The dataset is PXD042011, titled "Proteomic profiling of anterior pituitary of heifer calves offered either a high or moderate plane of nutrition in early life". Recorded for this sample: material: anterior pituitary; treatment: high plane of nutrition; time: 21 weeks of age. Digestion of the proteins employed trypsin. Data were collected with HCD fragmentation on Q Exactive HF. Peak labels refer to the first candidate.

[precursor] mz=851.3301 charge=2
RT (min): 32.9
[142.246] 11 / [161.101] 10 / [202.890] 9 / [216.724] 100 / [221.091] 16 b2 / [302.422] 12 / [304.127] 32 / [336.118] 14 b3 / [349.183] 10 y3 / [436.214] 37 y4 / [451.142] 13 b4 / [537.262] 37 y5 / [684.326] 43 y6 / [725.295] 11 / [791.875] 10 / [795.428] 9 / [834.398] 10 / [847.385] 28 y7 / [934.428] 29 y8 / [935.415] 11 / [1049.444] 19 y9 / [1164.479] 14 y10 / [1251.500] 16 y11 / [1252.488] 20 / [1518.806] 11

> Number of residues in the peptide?
15 residues.

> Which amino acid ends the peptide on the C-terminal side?
Residue: arginine (R).

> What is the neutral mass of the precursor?
1700.646 Da [(m/z − 1.00728) × 2].

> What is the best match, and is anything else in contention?
YGDDSDDSYFTSSSR (secure, 99%)

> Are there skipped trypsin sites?
No, none.

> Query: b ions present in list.
b2, b3 and b4.

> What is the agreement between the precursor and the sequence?
A theoretical m/z of 851.3292 puts the error at +1.1 ppm.